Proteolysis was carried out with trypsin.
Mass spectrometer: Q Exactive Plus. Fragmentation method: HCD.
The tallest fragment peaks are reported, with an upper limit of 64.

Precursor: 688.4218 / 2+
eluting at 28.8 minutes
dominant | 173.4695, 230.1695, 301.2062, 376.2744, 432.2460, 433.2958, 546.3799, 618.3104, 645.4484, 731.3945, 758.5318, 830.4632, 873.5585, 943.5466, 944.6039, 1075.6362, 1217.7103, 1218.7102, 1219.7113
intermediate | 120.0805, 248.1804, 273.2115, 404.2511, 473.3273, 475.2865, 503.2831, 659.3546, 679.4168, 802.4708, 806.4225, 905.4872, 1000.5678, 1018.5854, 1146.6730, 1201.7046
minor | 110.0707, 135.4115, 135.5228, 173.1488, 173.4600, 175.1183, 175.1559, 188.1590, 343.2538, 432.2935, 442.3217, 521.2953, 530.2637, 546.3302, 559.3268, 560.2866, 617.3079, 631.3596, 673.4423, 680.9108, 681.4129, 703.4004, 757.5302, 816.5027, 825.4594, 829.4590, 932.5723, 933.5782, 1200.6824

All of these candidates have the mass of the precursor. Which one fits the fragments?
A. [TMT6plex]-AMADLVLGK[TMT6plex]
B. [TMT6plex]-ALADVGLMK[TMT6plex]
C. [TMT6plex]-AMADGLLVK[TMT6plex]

Answer: A

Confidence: very high, 99%
Peak annotations: 230.1695 is tag ion | 273.2115 is a1+ | 301.2062 is b1+ | 376.2744 is y1+ | 404.2511 is a2+ | 432.2460 is b2+ | 433.2958 is y2+ | 475.2865 is a3+ | 503.2831 is b3+ | 546.3799 is y3+ | 618.3104 is b4+ | 645.4484 is y4+ | 679.4168 is prec-H2O++ | 703.4004 is a5+ | 731.3945 is b5+ | 758.5318 is y5+ | 802.4708 is a6+ | 830.4632 is b6+ | 873.5585 is y6+ | 943.5466 is b7+ | 944.6039 is y7+ | 1000.5678 is b8+ | 1075.6362 is y8+